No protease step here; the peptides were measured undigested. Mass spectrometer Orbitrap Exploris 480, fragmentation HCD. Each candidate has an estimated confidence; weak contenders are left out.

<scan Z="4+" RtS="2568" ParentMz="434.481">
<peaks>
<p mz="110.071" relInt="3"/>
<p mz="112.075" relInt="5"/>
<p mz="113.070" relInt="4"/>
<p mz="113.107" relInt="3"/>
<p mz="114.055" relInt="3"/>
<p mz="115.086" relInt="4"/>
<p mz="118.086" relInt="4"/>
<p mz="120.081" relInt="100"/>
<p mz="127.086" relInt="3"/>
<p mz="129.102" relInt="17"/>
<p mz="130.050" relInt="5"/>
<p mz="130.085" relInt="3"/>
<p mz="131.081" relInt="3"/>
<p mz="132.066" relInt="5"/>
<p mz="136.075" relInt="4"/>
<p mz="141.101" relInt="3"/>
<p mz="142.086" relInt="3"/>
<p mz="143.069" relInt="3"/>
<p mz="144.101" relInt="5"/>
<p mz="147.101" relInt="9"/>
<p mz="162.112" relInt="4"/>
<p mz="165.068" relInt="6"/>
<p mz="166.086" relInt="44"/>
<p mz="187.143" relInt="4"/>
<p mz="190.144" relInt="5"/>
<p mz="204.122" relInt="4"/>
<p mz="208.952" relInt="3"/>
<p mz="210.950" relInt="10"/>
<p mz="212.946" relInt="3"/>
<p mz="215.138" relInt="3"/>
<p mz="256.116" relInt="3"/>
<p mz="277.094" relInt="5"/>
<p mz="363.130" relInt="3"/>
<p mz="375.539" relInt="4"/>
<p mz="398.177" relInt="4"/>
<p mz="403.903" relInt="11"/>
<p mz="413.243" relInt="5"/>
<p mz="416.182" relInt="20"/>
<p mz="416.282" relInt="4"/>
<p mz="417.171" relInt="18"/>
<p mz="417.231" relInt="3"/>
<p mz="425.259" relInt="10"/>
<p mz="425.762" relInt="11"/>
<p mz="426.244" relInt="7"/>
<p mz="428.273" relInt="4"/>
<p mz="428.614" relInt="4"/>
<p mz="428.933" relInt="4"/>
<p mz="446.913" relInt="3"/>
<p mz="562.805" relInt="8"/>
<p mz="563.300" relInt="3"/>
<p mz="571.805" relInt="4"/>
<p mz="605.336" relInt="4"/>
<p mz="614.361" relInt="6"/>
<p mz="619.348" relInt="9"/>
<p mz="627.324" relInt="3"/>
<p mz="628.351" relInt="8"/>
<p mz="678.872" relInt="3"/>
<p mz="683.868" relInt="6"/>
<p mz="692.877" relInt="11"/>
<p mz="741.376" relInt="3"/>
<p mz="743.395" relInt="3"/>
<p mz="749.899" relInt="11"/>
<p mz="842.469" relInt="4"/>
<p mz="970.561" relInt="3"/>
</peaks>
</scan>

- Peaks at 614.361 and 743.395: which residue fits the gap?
  The gap comes to 129.034. The residue that fits is glutamate (E), residue mass 129.043.

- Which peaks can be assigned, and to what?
  120.081 = Imm-F, 166.086 = y(1), 562.805 = b(10)-H2O(2+), 563.300 = b(10)-NH3(2+), 571.805 = b(10)(2+), 614.361 = b(5), 619.348 = b(11)-H2O(2+), 628.351 = b(11)(2+), 683.868 = b(12)-H2O(2+), 692.877 = b(12)(2+), 741.376 = b(13)-NH3(2+), 743.395 = b(6), 749.899 = b(13)(2+), 842.469 = b(7), 970.561 = b(8)

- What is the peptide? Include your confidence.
  * ESIRKEVKGDLENAF (confidence 99%)

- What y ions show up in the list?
  y1.

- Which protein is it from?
  Annexin A2 (ANXA2, P07355), residues 242 to 256 (other genes whose proteins hold it: 1).

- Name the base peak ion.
  m/z 120.081 corresponds to Imm-F, i.e. the immonium ion of phenylalanine.

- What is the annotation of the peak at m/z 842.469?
  It is b(7) at m/z 842.469: the first 7 residues (ESIRKEV), charge 1+.